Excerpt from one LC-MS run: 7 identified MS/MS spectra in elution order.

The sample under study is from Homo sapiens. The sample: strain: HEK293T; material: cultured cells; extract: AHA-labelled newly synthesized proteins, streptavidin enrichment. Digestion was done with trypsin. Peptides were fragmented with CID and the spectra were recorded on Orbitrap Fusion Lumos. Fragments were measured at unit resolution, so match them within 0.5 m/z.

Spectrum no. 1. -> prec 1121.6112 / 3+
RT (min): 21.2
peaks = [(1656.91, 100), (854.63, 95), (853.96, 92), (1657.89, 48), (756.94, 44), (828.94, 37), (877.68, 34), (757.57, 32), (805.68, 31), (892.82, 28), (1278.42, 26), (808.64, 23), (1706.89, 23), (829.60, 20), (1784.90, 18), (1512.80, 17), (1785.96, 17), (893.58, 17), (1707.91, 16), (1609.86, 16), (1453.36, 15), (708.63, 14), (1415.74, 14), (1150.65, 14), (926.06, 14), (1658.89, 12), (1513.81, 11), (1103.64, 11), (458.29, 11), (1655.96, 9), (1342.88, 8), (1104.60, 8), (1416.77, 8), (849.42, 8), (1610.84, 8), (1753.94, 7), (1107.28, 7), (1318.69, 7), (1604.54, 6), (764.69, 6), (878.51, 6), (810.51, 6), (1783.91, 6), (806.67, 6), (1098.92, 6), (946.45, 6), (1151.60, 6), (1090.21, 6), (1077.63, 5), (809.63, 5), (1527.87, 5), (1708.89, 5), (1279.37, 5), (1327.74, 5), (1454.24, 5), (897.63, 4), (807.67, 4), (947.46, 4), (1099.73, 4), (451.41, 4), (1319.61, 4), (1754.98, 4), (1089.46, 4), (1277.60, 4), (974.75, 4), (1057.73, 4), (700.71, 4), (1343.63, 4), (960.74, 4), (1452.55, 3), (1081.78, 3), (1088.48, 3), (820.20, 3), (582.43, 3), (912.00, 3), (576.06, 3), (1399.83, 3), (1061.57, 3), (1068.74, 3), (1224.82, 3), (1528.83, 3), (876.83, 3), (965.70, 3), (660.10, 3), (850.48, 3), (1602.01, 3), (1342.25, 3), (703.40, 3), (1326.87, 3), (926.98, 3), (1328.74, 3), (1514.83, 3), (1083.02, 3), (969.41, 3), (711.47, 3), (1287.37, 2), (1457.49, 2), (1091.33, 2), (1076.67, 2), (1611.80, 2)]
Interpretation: (+304.21)-AK(+304.21)PPPGGGEQEPPPPPAPQDVEMK(+304.21)
P(correct): 0.99
Alternative assignments: n/a
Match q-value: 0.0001; Protein's organism: Homo sapiens
Labelled peaks:
451.41	y_1
582.43	y_2
708.63	y_10(2+)
711.47	y_3
756.94	y_11(2+)
805.68	y_12(2+)
808.64	b_2
809.63	b_2 13C
810.51	y_4
828.94	b_11(2+)
853.96	y_13(2+)
877.68	b_12(2+) or a_3
926.06	b_13(2+)
1081.78	b_5-18
1107.28	b_17(2+)
1150.65	y_7
1151.60	y_7 13C
1278.42	y_22(2+)
1318.69	y_9
1319.61	y_9 13C
1326.87	b_21(2+)
1399.83	b_9
1415.74	y_10
1416.77	y_10 13C
1512.80	y_11
1513.81	y_11 13C
1527.87	b_10
1528.83	b_10 13C
1609.86	y_12
1610.84	y_12 13C
1656.91	b_11
1657.89	b_11 13C
1706.89	y_13
1707.91	y_13 13C
1753.94	b_12
1754.98	b_12 13C

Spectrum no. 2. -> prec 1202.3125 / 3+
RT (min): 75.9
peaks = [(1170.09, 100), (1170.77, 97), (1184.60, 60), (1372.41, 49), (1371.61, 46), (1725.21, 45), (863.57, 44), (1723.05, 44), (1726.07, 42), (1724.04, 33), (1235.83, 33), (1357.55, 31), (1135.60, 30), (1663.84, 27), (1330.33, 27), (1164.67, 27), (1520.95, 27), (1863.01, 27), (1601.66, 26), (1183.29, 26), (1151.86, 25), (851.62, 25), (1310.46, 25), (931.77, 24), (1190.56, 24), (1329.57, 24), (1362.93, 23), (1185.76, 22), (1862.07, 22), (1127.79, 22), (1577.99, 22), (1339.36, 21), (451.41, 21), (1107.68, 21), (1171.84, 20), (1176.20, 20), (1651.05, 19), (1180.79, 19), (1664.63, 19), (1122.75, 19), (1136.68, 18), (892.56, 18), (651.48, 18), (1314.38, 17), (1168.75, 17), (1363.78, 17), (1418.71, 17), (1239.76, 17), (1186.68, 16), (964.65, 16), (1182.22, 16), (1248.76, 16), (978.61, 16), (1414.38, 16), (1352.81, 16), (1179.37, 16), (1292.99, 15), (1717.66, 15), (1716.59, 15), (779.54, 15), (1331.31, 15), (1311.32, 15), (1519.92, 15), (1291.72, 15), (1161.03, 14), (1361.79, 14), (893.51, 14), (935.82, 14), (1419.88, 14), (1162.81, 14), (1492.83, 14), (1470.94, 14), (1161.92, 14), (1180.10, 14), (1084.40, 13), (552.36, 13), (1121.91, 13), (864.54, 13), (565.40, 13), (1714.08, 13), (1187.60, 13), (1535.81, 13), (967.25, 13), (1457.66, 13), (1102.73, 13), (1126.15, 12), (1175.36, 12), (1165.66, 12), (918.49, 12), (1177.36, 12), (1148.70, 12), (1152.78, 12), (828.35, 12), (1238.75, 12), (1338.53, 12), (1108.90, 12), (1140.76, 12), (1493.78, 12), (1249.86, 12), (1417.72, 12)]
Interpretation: (+304.21)-VFNNIGADLLTGSESENK(+304.21)EDGLQNK(+304.21)
P(correct): 0.99
Alternative assignments: n/a
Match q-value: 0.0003; Protein's organism: Homo sapiens
Labelled peaks:
451.41	y_1
565.40	y_2
779.54	b_4
863.57	y_5
864.54	y_5 13C
892.56	b_5
978.61	y_6
1107.68	y_7
1122.75	y_15(2+)
1135.60	b_8
1136.68	b_8 13C
1170.09	y_16-18(2+)
1179.37	y_16(2+)
1235.83	y_17(2+)
1248.76	b_9
1314.38	b_19(2+)
1357.55	y_20(2+)
1361.79	b_10
1371.61	b_20(2+)
1470.94	y_22(2+)
1519.92	b_12
1520.95	b_23(2+)
1577.99	b_24(2+)
1601.66	y_24(2+)

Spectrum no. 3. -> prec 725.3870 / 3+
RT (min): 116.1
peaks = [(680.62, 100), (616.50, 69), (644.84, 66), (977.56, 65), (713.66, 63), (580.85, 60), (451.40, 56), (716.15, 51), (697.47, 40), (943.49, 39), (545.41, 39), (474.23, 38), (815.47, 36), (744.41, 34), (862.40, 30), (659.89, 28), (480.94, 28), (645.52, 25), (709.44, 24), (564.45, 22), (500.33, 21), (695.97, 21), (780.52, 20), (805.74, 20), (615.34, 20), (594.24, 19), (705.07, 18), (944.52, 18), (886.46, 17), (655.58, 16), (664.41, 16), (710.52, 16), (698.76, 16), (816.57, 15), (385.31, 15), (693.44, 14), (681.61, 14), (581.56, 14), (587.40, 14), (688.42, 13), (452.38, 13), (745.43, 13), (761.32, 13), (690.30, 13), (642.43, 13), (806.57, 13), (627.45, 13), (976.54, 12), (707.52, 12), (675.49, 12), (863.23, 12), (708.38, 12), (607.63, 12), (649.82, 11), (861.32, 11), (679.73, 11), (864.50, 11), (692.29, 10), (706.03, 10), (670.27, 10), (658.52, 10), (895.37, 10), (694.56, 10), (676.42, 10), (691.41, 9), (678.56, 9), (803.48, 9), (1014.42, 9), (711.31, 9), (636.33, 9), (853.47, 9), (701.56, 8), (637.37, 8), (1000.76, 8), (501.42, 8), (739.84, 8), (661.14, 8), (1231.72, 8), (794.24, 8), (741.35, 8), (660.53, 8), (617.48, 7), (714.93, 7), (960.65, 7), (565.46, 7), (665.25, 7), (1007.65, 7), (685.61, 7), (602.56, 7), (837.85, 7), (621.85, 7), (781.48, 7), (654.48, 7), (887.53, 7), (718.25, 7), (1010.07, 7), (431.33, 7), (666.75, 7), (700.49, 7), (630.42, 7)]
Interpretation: (+304.21)-ALLQMVEAAGAAEDDPLR
P(correct): 0.90
Alternative assignments: n/a
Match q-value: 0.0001; Protein's organism: Homo sapiens
Labelled peaks:
385.31	y_3
500.33	y_4
501.42	y_4 13C
545.41	b_7(2+)
602.56	b_3
615.34	y_5
616.50	b_9(2+)
644.84	b_10(2+)
680.62	b_11(2+)
716.15	b_12(2+)
744.41	y_6
745.43	y_6 13C
780.52	b_13(2+)
815.47	y_7
816.57	y_7 13C
886.46	y_8
887.53	y_8 13C
943.49	y_9
944.52	y_9 13C
960.65	b_6
1000.76	b_17(2+)
1231.72	b_9

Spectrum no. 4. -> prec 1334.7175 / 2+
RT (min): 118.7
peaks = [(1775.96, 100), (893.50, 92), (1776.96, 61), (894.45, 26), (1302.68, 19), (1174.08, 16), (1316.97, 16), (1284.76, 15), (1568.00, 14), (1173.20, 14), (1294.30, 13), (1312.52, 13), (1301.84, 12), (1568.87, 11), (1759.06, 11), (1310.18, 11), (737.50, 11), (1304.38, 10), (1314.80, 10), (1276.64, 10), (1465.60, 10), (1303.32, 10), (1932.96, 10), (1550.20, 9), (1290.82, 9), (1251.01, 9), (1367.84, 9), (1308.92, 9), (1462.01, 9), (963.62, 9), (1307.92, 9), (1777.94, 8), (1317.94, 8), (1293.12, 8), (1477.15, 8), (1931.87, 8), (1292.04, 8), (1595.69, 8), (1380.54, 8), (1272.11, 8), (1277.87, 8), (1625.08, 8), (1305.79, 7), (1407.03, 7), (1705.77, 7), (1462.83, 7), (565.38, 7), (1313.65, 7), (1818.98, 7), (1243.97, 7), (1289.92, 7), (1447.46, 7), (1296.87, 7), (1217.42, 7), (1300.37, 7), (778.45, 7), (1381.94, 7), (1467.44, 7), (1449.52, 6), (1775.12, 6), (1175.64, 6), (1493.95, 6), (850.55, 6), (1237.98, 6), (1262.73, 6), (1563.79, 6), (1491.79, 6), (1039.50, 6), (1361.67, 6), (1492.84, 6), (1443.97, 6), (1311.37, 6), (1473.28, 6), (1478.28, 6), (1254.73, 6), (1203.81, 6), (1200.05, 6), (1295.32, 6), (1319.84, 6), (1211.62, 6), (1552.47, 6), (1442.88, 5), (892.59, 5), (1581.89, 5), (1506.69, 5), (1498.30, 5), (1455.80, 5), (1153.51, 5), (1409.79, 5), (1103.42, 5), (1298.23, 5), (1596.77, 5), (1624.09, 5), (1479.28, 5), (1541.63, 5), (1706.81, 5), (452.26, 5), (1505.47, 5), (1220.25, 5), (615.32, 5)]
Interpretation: (+304.21)-FYYDPPEFQTIIIGDNK(+304.21)
P(correct): 0.90
Alternative assignments: n/a
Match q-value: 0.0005; Protein's organism: Homo sapiens
Labelled peaks:
452.26	b_1
565.38	y_2
615.32	b_2
737.50	y_4
778.45	b_3
850.55	y_5
893.50	b_4
894.45	b_4 13C
963.62	y_6
1305.79	y_9
1491.79	b_9
1492.84	b_9 13C
1581.89	y_11
1705.77	b_11
1706.81	b_11 13C
1759.06	y_13-17
1775.96	y_13
1776.96	y_13 13C
1818.98	b_12
1931.87	b_13
1932.96	b_13 13C

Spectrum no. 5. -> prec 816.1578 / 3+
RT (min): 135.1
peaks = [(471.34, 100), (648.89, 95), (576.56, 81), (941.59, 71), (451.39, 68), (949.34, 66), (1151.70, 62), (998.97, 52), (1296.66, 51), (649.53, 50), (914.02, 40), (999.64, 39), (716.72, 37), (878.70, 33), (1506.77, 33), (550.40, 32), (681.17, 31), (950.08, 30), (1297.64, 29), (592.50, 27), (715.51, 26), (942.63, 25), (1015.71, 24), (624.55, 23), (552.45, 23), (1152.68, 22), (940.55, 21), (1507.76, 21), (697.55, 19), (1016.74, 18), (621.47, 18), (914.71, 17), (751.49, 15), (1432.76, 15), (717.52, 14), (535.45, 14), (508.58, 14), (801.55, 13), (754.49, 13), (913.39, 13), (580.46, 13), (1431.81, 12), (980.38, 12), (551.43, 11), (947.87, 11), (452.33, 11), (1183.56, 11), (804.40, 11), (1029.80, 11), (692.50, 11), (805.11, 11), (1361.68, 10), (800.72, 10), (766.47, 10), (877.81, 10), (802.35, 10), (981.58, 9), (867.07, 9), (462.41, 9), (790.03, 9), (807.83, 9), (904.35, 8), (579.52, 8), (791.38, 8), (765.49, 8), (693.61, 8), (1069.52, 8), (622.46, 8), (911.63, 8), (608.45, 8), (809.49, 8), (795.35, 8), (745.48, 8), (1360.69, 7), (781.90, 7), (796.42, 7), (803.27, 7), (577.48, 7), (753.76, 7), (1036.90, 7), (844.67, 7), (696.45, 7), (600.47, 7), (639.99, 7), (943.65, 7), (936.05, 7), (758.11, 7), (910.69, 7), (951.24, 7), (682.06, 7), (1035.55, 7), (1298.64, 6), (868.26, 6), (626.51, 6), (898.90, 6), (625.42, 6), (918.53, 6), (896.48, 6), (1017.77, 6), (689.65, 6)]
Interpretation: (+304.21)-EM(+15.99)GLPVGTAAIAPIIAAVK(+304.21)
P(correct): 0.90
Alternative assignments: n/a
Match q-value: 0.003; Protein's organism: Homo sapiens
Labelled peaks:
451.39	y_1
452.33	y_1 13C
508.58	y_7(2+)
550.40	y_2
551.43	y_2 13C
600.47	y_9(2+)
621.47	y_3
622.46	y_3 13C
624.55	b_10(2+)
681.17	b_11(2+)
692.50	y_4
716.72	b_12(2+)
751.49	b_4
914.02	b_16(2+)
918.53	y_6
949.34	b_17(2+)
998.97	b_18(2+)
1015.71	y_7
1016.74	y_7 13C
1360.69	b_11
1431.81	b_12

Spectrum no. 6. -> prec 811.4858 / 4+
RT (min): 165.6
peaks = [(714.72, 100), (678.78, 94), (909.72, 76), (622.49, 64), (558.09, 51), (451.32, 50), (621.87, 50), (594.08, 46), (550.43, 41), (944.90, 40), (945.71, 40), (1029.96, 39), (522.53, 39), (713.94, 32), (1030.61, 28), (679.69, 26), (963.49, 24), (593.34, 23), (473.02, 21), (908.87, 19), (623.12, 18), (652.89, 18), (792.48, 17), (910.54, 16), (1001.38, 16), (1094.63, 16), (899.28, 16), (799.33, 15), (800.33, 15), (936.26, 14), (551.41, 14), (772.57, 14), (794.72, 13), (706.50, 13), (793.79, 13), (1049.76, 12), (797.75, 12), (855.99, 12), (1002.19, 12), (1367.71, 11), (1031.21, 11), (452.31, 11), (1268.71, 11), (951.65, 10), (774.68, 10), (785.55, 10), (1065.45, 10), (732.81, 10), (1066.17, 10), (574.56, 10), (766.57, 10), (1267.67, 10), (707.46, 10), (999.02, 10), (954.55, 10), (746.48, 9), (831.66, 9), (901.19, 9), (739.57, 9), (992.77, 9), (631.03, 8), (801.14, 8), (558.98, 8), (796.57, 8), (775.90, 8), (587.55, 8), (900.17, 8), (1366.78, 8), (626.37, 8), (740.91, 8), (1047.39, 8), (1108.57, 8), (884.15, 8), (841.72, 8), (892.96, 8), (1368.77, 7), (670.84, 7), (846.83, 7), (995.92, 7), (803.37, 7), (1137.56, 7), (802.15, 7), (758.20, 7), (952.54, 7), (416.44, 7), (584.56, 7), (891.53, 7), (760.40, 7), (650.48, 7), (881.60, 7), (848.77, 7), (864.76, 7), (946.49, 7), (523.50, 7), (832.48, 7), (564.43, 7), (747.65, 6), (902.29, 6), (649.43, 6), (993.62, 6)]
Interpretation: (+304.21)-LSTGPALVAAGLAPAEVVVATVASSGVVK(+304.21)
P(correct): 0.90
Alternative assignments: n/a
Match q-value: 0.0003; Protein's organism: Homo sapiens
Labelled peaks:
451.32	y_1
452.31	y_1 13C
522.53	b_8(2+)
550.43	y_2
551.41	y_2 13C
558.09	b_9(2+)
649.43	y_3
706.50	y_4
760.40	b_5
831.66	b_6
944.90	y_17(2+)
951.65	y_7
952.54	y_7 13C
1001.38	y_18(2+)
1029.96	y_19(2+)
1065.45	y_20(2+)

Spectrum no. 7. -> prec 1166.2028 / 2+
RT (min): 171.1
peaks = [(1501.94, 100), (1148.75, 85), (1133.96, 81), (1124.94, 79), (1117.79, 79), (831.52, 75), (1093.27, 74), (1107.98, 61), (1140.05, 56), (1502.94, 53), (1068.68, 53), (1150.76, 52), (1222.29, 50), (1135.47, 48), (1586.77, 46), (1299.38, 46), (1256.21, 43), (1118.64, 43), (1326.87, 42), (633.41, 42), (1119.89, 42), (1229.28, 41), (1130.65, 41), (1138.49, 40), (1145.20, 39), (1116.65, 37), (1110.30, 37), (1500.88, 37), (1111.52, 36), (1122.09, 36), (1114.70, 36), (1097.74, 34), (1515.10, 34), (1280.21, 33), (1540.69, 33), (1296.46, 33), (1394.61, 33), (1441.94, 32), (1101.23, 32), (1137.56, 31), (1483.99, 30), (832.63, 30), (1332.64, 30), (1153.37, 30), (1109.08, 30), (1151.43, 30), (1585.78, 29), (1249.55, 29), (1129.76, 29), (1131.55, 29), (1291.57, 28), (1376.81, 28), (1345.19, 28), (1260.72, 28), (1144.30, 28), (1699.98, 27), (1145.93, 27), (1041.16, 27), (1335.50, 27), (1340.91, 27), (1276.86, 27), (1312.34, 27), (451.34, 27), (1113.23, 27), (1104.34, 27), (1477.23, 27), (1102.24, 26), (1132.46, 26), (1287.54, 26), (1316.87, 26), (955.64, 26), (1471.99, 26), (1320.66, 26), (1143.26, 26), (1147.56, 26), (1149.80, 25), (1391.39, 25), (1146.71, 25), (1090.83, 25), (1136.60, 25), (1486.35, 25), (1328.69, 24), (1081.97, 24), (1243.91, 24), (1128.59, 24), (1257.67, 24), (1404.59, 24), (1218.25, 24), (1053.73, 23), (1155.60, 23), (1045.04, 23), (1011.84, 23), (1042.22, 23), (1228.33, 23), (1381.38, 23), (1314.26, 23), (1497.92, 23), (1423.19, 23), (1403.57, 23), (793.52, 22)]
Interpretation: (+304.21)-VNDVVPWVLDVILNK(+304.21)
P(correct): 0.90
Alternative assignments: n/a
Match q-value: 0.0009; Protein's organism: Homo sapiens
Labelled peaks:
451.34	y_1
633.41	b_3
831.52	b_5
832.63	b_5 13C
1114.70	b_7
1326.87	b_9
1441.94	b_10
1500.88	y_10